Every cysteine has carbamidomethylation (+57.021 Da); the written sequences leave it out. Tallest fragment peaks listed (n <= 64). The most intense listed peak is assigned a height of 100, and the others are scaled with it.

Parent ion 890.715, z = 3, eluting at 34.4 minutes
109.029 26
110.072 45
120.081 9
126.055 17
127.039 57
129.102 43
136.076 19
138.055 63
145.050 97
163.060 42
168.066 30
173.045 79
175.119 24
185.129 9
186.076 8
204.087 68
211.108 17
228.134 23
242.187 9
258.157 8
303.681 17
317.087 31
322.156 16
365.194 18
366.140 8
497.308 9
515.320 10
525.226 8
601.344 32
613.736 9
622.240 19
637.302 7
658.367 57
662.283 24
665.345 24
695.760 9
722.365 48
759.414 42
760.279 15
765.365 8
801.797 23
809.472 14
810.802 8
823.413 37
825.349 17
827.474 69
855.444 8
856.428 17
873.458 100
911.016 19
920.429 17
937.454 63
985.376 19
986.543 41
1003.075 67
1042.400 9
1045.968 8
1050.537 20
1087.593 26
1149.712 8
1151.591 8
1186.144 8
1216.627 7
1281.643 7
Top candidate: VQHCHYCGGSGM(+15.99)ETINTGPFVM(+15.99)R (99%)
Formula: C110H168N34O36S4
Calculated mass: 2669.1243 Da
Explained intensity: 49%
Protein match: DnaJ homolog subfamily A member 3, mitochondrial (DNAJA3, Q96EY1)
Location: 250-272
Taxon: Homo sapiens
Observed mass: 2669.123 Da
Stretches of unproven order: V1-Q2, G9-G11, P19-V21
Ion assignments: 110.07 (imm. H), 120.08 (imm. F), 136.08 (imm. Y), 175.12 (y1), 211.11 (b2-NH3), 228.13 (b2), 258.16 (y2-CH4SO), 322.16 (y2), 365.19 (b3), 525.23 (b4), 601.34 (y5-CH4SO), 622.24 (b11²⁺), 658.37 (y6-CH4SO), 662.28 (b5), 665.35 (y5), 695.76 (b12²⁺), 722.37 (y6), 759.41 (y7-CH4SO), 760.28 (b13²⁺), 801.80 (b14-H2O²⁺), 810.80 (b14²⁺), 823.41 (y7), 825.35 (b6), 873.46 (y8-CH4SO), 920.43 (y8-NH3), 937.45 (y8), 985.38 (b7), 986.54 (y9-CH4SO), 1042.40 (b8), 1050.54 (y9), 1087.59 (y10-CH4SO), 1151.59 (y10), 1216.63 (y11-CH4SO)

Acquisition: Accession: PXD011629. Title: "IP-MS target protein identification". The peptides result from digestion with trypsin. The peptide ions were fragmented by HCD.